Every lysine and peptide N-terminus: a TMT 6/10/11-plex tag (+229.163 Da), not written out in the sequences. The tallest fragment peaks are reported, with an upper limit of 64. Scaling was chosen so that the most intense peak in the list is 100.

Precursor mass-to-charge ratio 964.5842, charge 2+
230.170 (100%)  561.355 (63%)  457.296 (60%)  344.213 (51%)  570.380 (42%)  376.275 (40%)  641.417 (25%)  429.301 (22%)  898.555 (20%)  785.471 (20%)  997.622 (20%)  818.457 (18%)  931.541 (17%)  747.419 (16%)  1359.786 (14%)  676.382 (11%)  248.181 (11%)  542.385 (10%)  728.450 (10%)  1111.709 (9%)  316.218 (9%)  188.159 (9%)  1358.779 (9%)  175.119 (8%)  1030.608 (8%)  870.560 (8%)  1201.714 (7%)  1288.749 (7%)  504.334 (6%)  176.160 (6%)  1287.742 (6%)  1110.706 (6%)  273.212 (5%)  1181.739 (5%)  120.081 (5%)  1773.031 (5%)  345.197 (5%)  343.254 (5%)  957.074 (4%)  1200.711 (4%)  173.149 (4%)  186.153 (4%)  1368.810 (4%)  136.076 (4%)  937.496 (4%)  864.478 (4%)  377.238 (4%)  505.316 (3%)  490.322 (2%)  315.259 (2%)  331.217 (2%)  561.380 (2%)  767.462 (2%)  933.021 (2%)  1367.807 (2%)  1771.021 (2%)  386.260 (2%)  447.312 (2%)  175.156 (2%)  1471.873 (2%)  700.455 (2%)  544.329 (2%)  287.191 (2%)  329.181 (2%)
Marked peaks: [(376.275, "y1 +K"), (504.334, "y2 +Q"), (561.355, "y3 +G"), (676.382, "y4 +D"), (747.419, "y5 +A"), (818.457, "y6 +A"), (931.541, "y7 +L"), (1030.608, "y8 +V"), (1200.711, "y10 +GL"), (1287.742, "y11 +S"), (1358.779, "y12 +A"), (1471.873, "y13 +I"), (344.213, "b1 +N"), (457.296, "b2 +L"), (570.380, "b3 +I"), (641.417, "b4 +A"), (728.450, "b5 +S"), (785.471, "b6 +G"), (898.555, "b7 +L"), (997.622, "b8 +V"), (1110.706, "b9 +L"), (1181.739, "b10 +A"), (1367.807, "b12 +AD"), (544.329, "y3-NH3"), (767.462, "b6-H2O"), (316.218, "a1"), (429.301, "a2"), (542.385, "a3"), (700.455, "a5"), (870.560, "a7"), (329.181, "internal IASG"), (230.170, "intact tag"), (1288.749, "y11 iso1"), (1359.786, "y12 iso1")]
Possible identities:
1. NLIASGLVLAADGQK	99%
Modified residues: only the fixed ones
Elemental formula: C80[13C]8H152N20[15N]2O25
Matched intensity: 83%
Bond coverage: 14 of 14
Observed mass: 1927.154 Da

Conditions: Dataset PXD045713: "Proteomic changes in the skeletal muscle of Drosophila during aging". The specimen is from Drosophila melanogaster. Sample details: run type: fraction series; strain: w1118; material: thorax (skeletal muscle), male; mixed conditions: age 1 week and 8 weeks; fraction: 10. The protein sample was treated with trypsin for digestion. The mass spectrometer used was Orbitrap Fusion, with HCD as the fragmentation method.